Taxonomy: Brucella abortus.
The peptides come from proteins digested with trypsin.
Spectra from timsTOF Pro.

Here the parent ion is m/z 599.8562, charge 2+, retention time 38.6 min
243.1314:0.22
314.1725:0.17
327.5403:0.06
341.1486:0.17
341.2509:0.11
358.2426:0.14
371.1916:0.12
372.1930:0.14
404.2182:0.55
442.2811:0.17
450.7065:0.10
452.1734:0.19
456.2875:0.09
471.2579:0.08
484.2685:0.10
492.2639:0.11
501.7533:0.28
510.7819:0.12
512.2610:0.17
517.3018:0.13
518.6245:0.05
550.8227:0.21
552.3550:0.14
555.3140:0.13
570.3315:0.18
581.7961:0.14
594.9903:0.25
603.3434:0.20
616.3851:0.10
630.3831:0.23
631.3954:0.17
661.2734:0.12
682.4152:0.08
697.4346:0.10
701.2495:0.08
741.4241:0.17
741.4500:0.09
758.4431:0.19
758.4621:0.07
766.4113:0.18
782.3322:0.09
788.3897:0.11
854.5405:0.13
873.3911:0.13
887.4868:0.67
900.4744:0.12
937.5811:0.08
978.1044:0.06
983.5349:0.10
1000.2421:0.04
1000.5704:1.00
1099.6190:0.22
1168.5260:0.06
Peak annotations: {"371.1916": "internal IEQ", "404.2182": "y4", "517.3018": "y5", "630.3831": "y6", "682.4152": "b6", "741.4241": "y7-NH3", "758.4431": "y7", "887.4868": "y8", "937.5811": "b9", "983.5349": "y9-NH3", "1000.5704": "y9"}
Best candidate: VVIEQLIAADK
Posterior probability: 99%
Mass error: +0.8 ppm | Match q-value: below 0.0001 | Taxon: Brucella abortus